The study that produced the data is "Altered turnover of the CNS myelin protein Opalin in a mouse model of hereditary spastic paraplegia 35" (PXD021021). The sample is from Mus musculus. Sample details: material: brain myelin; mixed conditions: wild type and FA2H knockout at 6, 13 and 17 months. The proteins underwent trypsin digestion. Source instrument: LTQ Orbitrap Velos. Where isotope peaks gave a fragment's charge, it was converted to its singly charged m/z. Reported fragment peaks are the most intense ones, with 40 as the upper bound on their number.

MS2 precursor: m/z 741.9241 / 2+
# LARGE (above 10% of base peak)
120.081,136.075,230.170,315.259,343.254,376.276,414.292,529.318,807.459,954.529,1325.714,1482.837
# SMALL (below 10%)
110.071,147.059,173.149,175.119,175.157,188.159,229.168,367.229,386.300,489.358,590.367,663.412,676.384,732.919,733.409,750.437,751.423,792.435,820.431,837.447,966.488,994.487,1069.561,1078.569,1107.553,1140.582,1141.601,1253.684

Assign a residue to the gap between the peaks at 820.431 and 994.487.
Observed difference: 174.056. Matching residue: cysteine (C) with propionamide. Residue mass: 174.046.

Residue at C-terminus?
It is lysine (K).

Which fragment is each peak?
376.276: y1
489.358: y2
663.412: y3
750.437: y4
807.459: y5
954.529: y6
1069.561: y7
1140.582: y8
343.254: b1
414.292: b2
529.318: b3
676.384: b4
733.409: b5
820.431: b6
994.487: b7
1107.553: b8
315.259: a1
386.300: a2
966.488: a7
732.919: precursor-H2O(2+)
1482.837: precursor
120.081: imm(F)
230.170: tag ion

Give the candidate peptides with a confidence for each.
[TMT6plex]-LADFGSC[Propionamide]LK[TMT6plex] [99%]

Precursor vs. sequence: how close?
Calculated m/z 741.9232 implies an error of +1.3 ppm.